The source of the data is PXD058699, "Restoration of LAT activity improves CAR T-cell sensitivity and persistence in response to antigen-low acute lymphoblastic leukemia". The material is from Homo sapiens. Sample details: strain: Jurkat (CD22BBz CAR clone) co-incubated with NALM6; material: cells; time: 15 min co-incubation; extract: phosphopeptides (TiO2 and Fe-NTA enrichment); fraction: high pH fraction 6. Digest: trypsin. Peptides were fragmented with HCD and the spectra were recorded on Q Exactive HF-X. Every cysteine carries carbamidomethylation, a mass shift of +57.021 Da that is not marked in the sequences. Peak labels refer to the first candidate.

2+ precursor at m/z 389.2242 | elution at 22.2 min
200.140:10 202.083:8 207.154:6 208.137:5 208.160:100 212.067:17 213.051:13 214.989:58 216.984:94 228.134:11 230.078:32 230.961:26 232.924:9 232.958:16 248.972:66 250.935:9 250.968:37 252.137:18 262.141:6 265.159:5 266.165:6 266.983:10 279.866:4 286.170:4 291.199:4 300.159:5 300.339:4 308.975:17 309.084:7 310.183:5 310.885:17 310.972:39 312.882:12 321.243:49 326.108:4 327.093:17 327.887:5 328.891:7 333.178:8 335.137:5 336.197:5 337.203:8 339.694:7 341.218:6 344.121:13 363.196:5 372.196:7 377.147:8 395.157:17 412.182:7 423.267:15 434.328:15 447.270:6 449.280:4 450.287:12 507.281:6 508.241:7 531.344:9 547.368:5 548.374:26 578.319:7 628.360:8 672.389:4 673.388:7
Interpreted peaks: y2 at 208.160, y3 at 321.243, b2 at 230.078, y5 at 548.374, b3-17 at 327.093, b2-18 at 212.067, y4 at 434.328, b2-17 at 213.051, b3 at 344.121, y5-17 at 531.344, a2 at 202.083, int(NLL) at 341.218, b3-18 at 326.108
Rank 1: DNNLLGK(+4)
Est. probability: 98%
Could also be: -
Modified residues: a SILAC label on K7; Elemental formula: C32H52[2H]4N10O12; Calculated mass: 776.4330 Da; Intensity explained: 31%; Backbone bonds with an ion: 4 of 6; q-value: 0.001; Precursor neutral mass: 776.434 Da; Order not shown by the fragments: D1-N2, G6-K7